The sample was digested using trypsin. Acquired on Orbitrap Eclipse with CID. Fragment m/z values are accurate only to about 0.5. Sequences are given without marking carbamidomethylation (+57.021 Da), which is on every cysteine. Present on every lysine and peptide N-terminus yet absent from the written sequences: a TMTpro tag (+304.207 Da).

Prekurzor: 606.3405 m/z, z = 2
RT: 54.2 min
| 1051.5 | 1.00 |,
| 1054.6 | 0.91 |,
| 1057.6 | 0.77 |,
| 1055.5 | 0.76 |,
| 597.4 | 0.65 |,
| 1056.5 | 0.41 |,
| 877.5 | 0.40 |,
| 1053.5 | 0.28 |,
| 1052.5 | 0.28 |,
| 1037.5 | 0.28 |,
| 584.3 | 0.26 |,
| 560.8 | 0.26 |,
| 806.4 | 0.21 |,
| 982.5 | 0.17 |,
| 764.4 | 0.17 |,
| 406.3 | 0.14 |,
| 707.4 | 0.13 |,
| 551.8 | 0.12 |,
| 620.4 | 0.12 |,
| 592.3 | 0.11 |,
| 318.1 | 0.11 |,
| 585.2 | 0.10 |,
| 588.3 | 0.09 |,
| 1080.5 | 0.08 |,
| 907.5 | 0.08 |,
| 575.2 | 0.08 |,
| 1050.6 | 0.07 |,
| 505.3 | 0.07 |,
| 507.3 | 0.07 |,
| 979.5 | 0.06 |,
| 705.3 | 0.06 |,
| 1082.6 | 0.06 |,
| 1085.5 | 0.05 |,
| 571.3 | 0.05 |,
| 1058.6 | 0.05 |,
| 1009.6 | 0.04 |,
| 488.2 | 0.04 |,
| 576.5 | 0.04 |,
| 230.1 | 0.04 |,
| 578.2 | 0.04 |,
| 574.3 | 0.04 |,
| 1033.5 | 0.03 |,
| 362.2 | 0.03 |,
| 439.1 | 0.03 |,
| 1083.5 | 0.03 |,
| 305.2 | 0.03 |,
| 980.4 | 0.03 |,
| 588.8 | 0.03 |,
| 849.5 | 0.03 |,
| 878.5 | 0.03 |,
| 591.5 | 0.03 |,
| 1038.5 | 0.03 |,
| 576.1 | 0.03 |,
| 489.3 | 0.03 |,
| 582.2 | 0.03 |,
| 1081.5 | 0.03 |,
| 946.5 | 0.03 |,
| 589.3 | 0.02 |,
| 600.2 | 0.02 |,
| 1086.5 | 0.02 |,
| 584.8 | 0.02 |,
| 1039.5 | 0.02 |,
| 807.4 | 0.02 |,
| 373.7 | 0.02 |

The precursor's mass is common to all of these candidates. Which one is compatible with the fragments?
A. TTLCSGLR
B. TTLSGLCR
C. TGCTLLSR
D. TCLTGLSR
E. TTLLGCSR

Answer: B (TTLSGLCR).

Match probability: 0.99
Annotation:
m/z 318.1: y2-NH3
m/z 406.3: b1
m/z 488.2: y4-NH3
m/z 505.3: y4
m/z 507.3: b2
m/z 574.3: y5-H2O
m/z 575.2: y5-NH3
m/z 576.1: y5-NH3 isotope
m/z 592.3: y5
m/z 597.4: parent-H2O++
m/z 620.4: b3
m/z 705.3: y6
m/z 707.4: b4
m/z 764.4: b5
m/z 806.4: y7
m/z 807.4: y7 isotope
m/z 849.5: a6
m/z 877.5: b6
m/z 878.5: b6 isotope
m/z 1009.6: a7
m/z 1037.5: b7
m/z 1038.5: b7 isotope